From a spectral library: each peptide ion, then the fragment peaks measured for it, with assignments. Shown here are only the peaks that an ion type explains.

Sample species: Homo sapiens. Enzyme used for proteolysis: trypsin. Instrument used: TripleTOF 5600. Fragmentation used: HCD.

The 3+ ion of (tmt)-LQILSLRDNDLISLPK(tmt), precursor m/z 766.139
230.170	100	intact tag
298.178	3	SLP internal
315.260	9	a1
343.255	16	b1
345.105	3	DND internal
376.276	32	y1
443.319	3	a2
471.312	18	b2
473.329	58	y2
556.398	5	a3
584.395	17	b3
584.865	5	b8^2
586.413	5	y3
633.372	3	b9-NH3^2
673.444	8	y4
697.480	13	b4
699.402	30	b10^2
755.947	4	b11^2
784.512	11	b5
812.484	5	b12^2
846.992	3	b13-H2O^2
847.496	4	b13-NH3^2
856.001	5	b13^2
879.590	2	b6-H2O
899.614	5	y6
1380.764	3	b10-NH3
1397.784	5	b10
Probability: 0.99

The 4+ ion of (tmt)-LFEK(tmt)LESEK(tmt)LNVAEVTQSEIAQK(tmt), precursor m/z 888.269
120.080	6	imm(F)
230.170	100	intact tag
315.260	6	a1
343.255	11	b1
376.277	34	y1
487.311	8	y2-NH3
490.325	4	b2
504.336	19	y2
575.374	27	y3
609.881	6	b6^2
619.369	4	b3
635.734	2	b10^3
636.066	4	b10^3 M+1
673.747	13	b11^3
688.459	10	y4
706.769	6	b12^3
730.444	7	b13^3
773.461	12	b14^3
800.471	3	y5-NH3
817.493	5	y5
896.552	3	b9^2
904.537	7	y6
976.628	3	b4
1010.110	10	b11^2
1015.569	3	y7-NH3
1059.646	5	b12^2
1159.687	4	b14^2
Probability: 0.99

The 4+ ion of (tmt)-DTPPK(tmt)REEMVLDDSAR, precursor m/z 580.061
112.087	6	imm(R-NH3)
158.092	15	y1-NH3
175.119	37	y1
230.170	100	intact tag
333.188	24	y3
345.197	18	b1
446.247	8	b2
448.215	15	y4
471.270	6	b8^3
499.303	8	b5^2
547.975	5	b10^3
563.242	9	y5
624.013	8	b12^3
633.370	14	b7-NH3^2
662.353	15	b13^3
676.332	11	y6
691.355	4	b14^3
697.890	12	b8-NH3^2
763.403	8	b9-NH3^2
775.393	5	y7
906.439	8	y8
Probability: 0.99